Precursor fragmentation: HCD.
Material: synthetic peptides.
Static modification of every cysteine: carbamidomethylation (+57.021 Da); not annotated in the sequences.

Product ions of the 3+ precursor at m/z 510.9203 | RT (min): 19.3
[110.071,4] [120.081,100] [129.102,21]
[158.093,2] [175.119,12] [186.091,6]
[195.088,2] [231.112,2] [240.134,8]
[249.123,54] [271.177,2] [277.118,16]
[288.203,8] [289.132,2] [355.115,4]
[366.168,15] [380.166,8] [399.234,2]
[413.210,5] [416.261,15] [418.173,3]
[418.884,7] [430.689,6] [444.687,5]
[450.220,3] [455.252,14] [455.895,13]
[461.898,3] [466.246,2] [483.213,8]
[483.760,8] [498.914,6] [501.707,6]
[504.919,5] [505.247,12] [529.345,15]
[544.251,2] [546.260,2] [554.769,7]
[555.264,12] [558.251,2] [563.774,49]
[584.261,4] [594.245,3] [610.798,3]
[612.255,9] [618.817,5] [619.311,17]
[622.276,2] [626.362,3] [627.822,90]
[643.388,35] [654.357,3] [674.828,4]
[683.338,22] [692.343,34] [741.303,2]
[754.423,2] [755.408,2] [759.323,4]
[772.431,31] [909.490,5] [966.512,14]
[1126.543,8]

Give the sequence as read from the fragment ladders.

Precursor m/z = 510.9203, charge = 3+, neutral mass = 1529.739 Da.

y ions read from the C-terminal end; the starting point is water plus a proton (19.018):
y1 175.119: +156.101 = R
y2 288.203: +113.084 = L/I
y3 416.261: +128.058 = Q
y4 529.345: +113.084 = L/I
y5 643.388: +114.043 = N
y6 772.431: +129.043 = E
y7 909.490: +137.059 = H
y8 966.512: +57.022 = G
y9 1126.543: +160.031 = C(+57.02)
MH+ exceeds the last y ion by 404.20, corresponding to an unread stretch

b-ion ladder, read starting at the N-terminus, from a single proton (1.007):
b2 277.118: +276.111 = a gap that may be E + F (this step gives no order)
b ion 759.323: +482.205 = an unread stretch

Joining the ladders at b 277.118 and y 1126.543: 128.09 = K

Combined: (276.111 Da)KCGHENLQLR. These steps give only the mass of each gap. Each L may be isoleucine.

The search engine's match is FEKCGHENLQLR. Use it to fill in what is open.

FE weighs 276.111, for the gap of 276.111.
Calculated mass 1529.741 Da; observed 1529.739 Da.

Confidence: high
Peak labels: 110.071: Imm-H | 120.081: Imm-F | 158.093: y1-NH3 | 175.119: y1 | 195.088: internal GH | 249.123: a2 | 271.177: y2-NH3 | 277.118: b2 | 288.203: y2 | 289.132: internal KC | 355.115: internal CGH | 380.166: b6²⁺ | 399.234: y3-NH3 | 416.261: y3 | 418.173: internal EKC | 418.884: y10³⁺ | 444.687: b7²⁺ | 455.252: y7²⁺ | 461.898: y11³⁺ | 483.213: internal KCGH | 483.760: y8²⁺ | 501.707: b8²⁺ | 504.919: p-H2O³⁺ | 505.247: p-NH3³⁺ | 529.345: y4 | 554.769: y9-H2O²⁺ | 555.264: y9-NH3²⁺ | 558.251: b9²⁺ | 563.774: y9²⁺ | 618.817: y10-H2O²⁺ | 619.311: y10-NH3²⁺ | 626.362: y5-NH3 | 627.822: y10²⁺ | 643.388: y5 | 683.338: y11-H2O²⁺ | 692.343: y11²⁺ | 754.423: y6-H2O | 755.408: y6-NH3 | 759.323: b6 | 772.431: y6 | 909.490: y7 | 966.512: y8 | 1126.543: y9